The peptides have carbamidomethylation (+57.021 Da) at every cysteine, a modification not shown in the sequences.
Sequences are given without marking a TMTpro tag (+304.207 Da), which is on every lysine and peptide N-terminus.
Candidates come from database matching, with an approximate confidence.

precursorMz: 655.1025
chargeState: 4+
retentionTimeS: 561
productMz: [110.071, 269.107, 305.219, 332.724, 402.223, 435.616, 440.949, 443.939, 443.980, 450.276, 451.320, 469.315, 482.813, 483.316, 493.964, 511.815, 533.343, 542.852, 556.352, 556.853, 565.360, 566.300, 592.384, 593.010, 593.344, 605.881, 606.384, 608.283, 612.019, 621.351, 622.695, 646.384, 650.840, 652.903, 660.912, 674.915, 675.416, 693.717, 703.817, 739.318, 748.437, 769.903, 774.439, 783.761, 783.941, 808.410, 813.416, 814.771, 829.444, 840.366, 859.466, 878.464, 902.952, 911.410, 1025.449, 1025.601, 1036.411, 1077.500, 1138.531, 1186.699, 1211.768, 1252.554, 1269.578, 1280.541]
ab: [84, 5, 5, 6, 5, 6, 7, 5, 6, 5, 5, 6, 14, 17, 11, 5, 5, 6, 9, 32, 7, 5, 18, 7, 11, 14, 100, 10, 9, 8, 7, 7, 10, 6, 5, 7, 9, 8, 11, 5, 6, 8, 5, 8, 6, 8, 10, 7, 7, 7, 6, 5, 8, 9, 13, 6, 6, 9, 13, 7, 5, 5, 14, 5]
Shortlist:
- KVEFVHMLNATMCATTR	99%
Modifications: only the fixed ones; Precursor error: -1.0 ppm; Bonds covered: 10 of 16; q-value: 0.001; Source protein: Serine--tRNA ligase, cytoplasmic (SARS1, P49591); Taxon: Homo sapiens; Measured neutral mass: 2616.381 Da; Specificity: one end was not made by the enzyme; Order not shown by the fragments: K1-E3, C13-R17
Annotated peaks:
imm. H	110.071
HM internal	269.107
b6+++	450.276
b3++	483.316
b7+++	493.964
b4++	556.853
b10+++	593.344
b5++	606.384
y5+	608.283
parent-NH3++++	650.840
b6++	674.915
b6++ iso1	675.416
y12++	703.817
y6+	739.318
y7+	840.366
y8+	911.410
y9+	1025.449
y10+	1138.531
b5+	1211.768
y11-NH3+	1252.554
y11+	1269.578

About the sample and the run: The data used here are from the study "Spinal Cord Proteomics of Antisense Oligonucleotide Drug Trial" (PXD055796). The sample analysed here came from Homo sapiens. Digested with trypsin. How were the spectra acquired? On Orbitrap Astral, using HCD.